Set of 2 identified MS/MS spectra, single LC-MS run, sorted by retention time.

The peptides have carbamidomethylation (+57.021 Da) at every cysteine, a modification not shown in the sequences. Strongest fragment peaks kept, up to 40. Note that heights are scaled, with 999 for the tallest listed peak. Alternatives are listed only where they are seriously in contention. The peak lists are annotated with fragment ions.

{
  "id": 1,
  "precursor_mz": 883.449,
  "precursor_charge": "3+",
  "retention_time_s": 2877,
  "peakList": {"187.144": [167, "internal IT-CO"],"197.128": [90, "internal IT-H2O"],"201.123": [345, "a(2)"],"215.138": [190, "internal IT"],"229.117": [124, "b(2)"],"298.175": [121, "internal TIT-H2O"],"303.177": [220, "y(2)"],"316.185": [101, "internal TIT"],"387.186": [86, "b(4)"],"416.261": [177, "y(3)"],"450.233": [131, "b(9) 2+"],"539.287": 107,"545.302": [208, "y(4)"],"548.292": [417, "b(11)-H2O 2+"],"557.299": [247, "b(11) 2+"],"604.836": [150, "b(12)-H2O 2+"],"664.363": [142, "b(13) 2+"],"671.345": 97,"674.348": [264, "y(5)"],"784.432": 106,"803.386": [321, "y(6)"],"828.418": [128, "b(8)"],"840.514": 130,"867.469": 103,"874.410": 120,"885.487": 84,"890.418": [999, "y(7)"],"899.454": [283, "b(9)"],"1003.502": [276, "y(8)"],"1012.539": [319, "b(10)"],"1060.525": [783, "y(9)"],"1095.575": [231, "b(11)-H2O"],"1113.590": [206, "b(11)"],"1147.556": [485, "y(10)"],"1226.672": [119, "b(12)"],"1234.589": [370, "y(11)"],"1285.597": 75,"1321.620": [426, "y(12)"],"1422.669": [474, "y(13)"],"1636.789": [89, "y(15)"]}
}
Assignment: DLGTGKQQAITITSSSGLSEEEIQR
Est. probability: 99%
Other contenders: nothing close
PTMs: none | Elemental formula: C109H186N32O44

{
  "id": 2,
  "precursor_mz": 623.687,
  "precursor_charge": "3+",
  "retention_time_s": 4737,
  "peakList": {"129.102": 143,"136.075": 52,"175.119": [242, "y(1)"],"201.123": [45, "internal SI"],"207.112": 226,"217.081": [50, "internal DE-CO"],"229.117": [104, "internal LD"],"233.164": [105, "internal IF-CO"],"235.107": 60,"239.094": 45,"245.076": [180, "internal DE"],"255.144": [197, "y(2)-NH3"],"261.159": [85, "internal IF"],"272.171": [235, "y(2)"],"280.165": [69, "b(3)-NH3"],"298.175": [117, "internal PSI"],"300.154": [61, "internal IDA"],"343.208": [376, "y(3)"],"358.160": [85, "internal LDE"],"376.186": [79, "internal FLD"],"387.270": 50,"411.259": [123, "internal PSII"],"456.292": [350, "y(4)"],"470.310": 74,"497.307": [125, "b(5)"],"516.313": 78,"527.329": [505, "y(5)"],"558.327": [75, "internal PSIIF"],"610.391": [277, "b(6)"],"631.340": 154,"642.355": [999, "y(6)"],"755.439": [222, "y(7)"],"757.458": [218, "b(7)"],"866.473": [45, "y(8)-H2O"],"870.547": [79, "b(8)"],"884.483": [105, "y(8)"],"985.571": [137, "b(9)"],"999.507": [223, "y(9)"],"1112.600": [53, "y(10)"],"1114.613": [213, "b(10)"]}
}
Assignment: KAPSIIFLDEIDALAPR
Est. probability: 99%
Other contenders: nothing close
PTMs: none | Elemental formula: C86H141N21O25

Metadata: Organism of origin: Moorella thermoacetica ATCC 39073. Recorded for this sample: strain: ATCC 39073; material: spores; treatment: sporulation at 55 °C; medium: meat liver agar; extract: total spore protein extract. Protease for the digest: trypsin. MS2 spectra: HCD, acquired on Exactive Plus.